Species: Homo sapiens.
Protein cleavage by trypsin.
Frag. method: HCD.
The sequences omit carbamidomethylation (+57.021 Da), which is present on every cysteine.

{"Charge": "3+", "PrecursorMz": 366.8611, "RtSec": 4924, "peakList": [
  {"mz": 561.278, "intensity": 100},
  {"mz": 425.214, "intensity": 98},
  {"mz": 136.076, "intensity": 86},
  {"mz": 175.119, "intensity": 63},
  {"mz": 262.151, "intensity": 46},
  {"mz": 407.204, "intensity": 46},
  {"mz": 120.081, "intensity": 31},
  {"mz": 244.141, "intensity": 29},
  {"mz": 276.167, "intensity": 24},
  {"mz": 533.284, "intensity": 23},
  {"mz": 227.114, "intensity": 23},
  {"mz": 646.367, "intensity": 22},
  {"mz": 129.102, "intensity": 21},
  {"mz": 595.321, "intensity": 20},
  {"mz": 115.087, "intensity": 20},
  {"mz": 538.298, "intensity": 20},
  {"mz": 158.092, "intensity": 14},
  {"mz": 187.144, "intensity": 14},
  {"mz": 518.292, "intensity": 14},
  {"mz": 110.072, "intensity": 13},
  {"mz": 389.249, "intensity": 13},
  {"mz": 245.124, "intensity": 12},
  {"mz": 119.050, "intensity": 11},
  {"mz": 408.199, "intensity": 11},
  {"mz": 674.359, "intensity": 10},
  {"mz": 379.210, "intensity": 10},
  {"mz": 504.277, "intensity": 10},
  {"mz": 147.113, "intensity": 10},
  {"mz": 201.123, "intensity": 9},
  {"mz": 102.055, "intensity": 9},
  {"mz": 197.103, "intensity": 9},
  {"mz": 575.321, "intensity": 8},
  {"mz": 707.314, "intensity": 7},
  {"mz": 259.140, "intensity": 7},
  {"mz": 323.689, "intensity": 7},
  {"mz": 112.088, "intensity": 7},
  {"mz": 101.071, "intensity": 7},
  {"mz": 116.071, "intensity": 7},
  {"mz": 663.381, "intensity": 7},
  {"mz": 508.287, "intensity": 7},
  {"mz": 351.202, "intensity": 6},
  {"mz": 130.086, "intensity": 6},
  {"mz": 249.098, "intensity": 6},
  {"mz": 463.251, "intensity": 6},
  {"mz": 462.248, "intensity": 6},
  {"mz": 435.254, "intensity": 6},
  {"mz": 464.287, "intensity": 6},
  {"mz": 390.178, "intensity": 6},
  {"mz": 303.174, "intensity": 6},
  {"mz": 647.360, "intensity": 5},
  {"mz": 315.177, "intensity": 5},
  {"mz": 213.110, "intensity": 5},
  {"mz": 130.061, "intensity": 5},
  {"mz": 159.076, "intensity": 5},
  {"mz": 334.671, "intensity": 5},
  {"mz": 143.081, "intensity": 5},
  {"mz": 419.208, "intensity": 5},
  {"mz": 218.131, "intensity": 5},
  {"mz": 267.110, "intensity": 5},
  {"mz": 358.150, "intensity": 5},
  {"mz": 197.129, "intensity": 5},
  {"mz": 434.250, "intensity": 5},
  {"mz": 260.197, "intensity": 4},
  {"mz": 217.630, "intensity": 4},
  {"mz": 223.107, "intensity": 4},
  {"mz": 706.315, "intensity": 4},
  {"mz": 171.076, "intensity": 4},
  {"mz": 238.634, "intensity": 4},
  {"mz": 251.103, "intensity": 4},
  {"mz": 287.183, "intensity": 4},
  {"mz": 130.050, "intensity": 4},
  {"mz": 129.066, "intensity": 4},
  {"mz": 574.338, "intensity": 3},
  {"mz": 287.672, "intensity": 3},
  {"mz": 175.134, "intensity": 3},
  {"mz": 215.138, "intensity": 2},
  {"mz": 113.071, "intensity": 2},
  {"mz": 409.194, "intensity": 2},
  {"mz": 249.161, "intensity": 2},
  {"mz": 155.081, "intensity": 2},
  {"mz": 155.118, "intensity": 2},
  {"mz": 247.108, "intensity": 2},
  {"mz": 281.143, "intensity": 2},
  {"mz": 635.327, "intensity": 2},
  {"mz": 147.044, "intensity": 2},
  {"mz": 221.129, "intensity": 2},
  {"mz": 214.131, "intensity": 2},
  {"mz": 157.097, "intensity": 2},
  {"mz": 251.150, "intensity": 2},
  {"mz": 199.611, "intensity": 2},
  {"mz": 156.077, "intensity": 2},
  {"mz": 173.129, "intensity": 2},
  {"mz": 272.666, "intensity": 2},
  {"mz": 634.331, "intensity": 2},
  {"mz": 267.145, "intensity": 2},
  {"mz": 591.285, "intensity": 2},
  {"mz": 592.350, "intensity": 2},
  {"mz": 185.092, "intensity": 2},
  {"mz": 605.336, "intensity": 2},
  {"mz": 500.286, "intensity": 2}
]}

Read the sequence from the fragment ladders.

Precursor record: m/z 366.8611 | charge 3+ | neutral mass 1097.561 Da.

y series | from C-terminus | start H2O + H+ (19.018):
y1 175.119: +156.101 = R
y2 262.151: +87.032 = S
y3 425.214: +163.063 = Y
y4 538.298: +113.084 = L/I
y5 595.321: +57.023 = G
The gap from the last y ion to the whole peptide (MH+) is 503.25, which corresponds to a gap of unknown composition

b ions read from the N-terminal end; the starting point is a proton (1.007):
b2 244.141: +243.134 = possibly D + K, or R + S (order not shown)
b3 407.204: +163.063 = Y
b5 561.278: +154.074 = possibly G + P (order not shown)
b6 674.359: +113.081 = L/I
(MH+ - H2O) less the final b ion: 406.20 = a gap of unknown composition

From b 407.204, y 595.321 and the neutral mass: 97.05 = P

Putting the steps together: [243.134]YPGLYSR. This is not a full sequence. I and L are not distinguished.

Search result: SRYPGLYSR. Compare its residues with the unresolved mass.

- SR: calculated 243.133, observed 243.134
Calculated mass 1097.562 Da; observed 1097.561 Da.

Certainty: very strong, 99%
Annotated peaks:
* 112.088 = R-NH3 immonium
* 136.076 = Y immonium
* 155.081 = internal-PG
* 158.092 = y1-NH3+
* 175.119 = y1+
* 213.110 = y3++
* 223.107 = internal-YS-CO
* 227.114 = b2-NH3+
* 244.141 = b2+
* 245.124 = y2-NH3+
* 251.103 = internal-YS
* 262.151 = y2+
* 281.143 = b5++
* 379.210 = a3+
* 390.178 = b3-NH3+
* 407.204 = b3+
* 425.214 = y3+
* 533.284 = a5+
* 538.298 = y4+
* 561.278 = b5+
* 595.321 = y5+
* 646.367 = a6+
* 674.359 = b6+